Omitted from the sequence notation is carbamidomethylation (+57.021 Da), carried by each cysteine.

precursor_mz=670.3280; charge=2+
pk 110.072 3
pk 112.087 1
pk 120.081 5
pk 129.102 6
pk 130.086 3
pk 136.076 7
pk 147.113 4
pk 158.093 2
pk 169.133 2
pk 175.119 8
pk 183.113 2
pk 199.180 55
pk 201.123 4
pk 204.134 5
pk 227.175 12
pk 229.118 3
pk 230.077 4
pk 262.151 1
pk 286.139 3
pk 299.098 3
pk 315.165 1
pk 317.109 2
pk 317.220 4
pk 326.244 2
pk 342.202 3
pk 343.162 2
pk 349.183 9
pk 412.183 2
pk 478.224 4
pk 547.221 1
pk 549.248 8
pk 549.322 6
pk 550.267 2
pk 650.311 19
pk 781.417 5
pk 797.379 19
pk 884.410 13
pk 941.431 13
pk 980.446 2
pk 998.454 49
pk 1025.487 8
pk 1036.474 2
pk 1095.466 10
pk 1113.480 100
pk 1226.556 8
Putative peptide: LLDGGSFTAESSR [99%]
Monoisotopic mass: 1338.6416 Da | Precursor error: -0.1 ppm | Intensity explained: 82% | Cleavages seen: 11 of 12 | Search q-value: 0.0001 | Protein match: EEIG family member 2 (EEIG2, Q5T8I3) | Protein positions: 34-46 | Taxon: Homo sapiens | Observed mass: 1338.641 Da | Order not fixed by the main ion series: T8-A9
Annotation: y1 (175.119), y2 (262.151), y3 (349.183), y4 (478.224), y6 (650.311), y7 (797.379), y8 (884.410), y9 (941.431), y10 (998.454), y11 (1113.480), y12 (1226.556), b2 (227.175), b3 (342.202), y1-NH3 (158.093), y10-H2O (980.446), y11-H2O (1095.466), a2 (199.180), int. LD-CO (201.123), int. LD (229.118), int. DGG (230.077), int. LDG (286.139), int. DGGS (317.109), int. LDGG (343.162), immonium R-NH3 (112.087), immonium F (120.081)

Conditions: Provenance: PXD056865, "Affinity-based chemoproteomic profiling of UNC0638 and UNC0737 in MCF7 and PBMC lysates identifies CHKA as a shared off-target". Biological source: Homo sapiens. Conditions of this sample: strain: MCF7; material: whole cell lysate; extract: affinity pull-down on immobilised UNC0965 (biotinylated UNC0638). Proteolysis: trypsin. Measured on Q Exactive. Charge deconvolution was applied to those fragments whose charge was readable.